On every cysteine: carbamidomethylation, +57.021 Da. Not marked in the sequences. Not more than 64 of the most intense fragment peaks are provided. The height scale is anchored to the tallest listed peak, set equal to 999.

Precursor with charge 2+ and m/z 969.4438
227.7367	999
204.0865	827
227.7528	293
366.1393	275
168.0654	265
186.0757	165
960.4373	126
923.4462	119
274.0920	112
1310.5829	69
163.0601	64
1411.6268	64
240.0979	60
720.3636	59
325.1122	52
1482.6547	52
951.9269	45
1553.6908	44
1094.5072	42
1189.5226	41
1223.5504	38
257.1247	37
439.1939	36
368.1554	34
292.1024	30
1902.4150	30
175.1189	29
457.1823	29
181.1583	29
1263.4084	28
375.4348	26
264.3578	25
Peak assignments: 960.4373 = precursor-H2O 2+, 1310.5829 = y12, 1411.6268 = y13, 240.0979 = b2-NH3, 1482.6547 = y14, 1553.6908 = y15, 1094.5072 = y10, 1223.5504 = y11, 257.1247 = b2, 439.1939 = b4-NH3, 368.1554 = b3-NH3, 175.1189 = y1
Assignment: QQQAATSESSNQSETSVR
Probability: 0.90
Modified residues: none | Elemental formula: C74H124N26O35 | Precursor error: +0.4 ppm | Matched intensity: 15% | Backbone bonds with an ion: 8 of 17 | Precursor neutral mass: 1936.873 Da | Stretches of unproven order: S9-V17

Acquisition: Cleavage enzyme: trypsin. Fragmentation type: HCD.